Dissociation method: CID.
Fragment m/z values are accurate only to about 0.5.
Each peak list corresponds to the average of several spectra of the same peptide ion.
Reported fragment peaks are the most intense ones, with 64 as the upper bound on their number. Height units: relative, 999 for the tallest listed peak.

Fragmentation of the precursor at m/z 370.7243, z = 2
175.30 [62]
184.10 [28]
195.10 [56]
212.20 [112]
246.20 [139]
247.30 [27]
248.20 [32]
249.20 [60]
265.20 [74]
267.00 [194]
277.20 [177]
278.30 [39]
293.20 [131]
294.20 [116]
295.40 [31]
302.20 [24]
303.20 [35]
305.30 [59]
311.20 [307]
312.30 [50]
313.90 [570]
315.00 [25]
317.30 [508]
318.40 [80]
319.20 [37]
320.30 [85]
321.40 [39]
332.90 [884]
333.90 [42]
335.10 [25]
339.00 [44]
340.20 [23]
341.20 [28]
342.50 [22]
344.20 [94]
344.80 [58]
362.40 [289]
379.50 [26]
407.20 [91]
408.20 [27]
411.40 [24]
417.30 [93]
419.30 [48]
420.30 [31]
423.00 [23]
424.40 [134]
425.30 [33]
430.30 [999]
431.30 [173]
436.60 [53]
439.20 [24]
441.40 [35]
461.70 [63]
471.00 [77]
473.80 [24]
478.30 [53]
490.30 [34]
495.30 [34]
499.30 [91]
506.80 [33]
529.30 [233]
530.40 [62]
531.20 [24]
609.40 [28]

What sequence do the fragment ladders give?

For precursor m/z 370.7243 and charge 2+: neutral mass 739.434 Da.

y ions in order from the C-terminus, measured from water plus a proton (19.018):
y1 175.30: +156.28 = R
y2 246.20: +70.90 = A
y3 317.30: +71.10 = A
y4 430.30: +113.00 = L/I
y5 529.30: +99.00 = V
Subtracting the last y ion from MH+: 211.14 = maybe N + P; order not shown

b series, read from the N-terminus, beginning at a proton (1.007):
b2 212.20: +211.19 = maybe N + P; order not shown
b3 311.20: +99.00 = V
b4 424.40: +113.20 = L/I
b5 495.30: +70.90 = A
How far from the last b ion to MH+ minus water? 227.13 = maybe A + R, or K/Q + V, or L/I + N; order not shown

These steps get as far as <gap 211.19>VLAAR, leaving the gaps open. Each L may be isoleucine.

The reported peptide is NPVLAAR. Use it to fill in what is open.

NP accounts for the 211.19 gap (calc. 211.096).
The whole peptide comes to 739.434 Da, against 739.434 measured.

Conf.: 99%
Identified fragments:
175.30 y(1)
246.20 y(2)
317.30 y(3)
430.30 y(4)
529.30 y(5)
313.90 y(6)^2
212.20 b(2)
311.20 b(3)
424.40 b(4)
495.30 b(5)
195.10 b(2)-NH3
293.20 b(3)-H2O
407.20 b(4)-NH3
478.30 b(5)-NH3
184.10 a(2)
408.20 b(4)-NH3 isotope
425.30 b(4) isotope
431.30 y(4) isotope
530.40 y(5) isotope